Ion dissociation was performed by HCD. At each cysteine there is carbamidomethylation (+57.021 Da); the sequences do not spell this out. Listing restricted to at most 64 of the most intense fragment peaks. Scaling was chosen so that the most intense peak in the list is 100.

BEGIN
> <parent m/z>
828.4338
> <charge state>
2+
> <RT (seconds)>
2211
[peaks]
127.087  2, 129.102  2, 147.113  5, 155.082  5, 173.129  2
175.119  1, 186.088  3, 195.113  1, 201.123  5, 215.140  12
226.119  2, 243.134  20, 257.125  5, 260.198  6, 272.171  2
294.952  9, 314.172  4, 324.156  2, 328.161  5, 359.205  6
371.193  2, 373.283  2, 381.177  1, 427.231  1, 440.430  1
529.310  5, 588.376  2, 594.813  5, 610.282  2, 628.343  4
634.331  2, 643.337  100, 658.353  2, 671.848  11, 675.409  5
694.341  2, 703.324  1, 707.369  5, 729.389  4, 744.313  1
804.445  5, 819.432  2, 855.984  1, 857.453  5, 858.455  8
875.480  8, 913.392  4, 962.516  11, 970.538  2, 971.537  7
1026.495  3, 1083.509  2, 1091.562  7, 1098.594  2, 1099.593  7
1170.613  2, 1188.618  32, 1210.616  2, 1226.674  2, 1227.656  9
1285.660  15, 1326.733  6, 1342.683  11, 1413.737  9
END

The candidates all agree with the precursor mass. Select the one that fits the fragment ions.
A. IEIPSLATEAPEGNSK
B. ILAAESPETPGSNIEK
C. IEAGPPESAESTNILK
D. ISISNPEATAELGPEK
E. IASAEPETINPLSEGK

C, that is, IEAGPPESAESTNILK.

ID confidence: firm
Peak identities: 147.113 y1, 260.198 y2, 373.283 y3, 588.376 y5, 675.409 y6, 804.445 y7, 875.480 y8, 962.516 y9, 1091.562 y10, 1188.618 y11, 594.813 y11²⁺, 1285.660 y12, 643.337 y12²⁺, 1342.683 y13, 671.848 y13²⁺, 1413.737 y14, 707.369 y14²⁺, 243.134 b2, 314.172 b3, 371.193 b4, 694.341 b7, 129.102 y1-H2O, 858.455 y8-NH3, 1170.613 y11-H2O, 634.331 y12-H2O²⁺, 215.140 a2, 819.432 precursor-H2O²⁺, 127.087 int(GP-CO), 155.082 int(GP), 195.113 int(PP), 226.119 int(AGP), 324.156 int(PPE), 381.177 int(GPPE)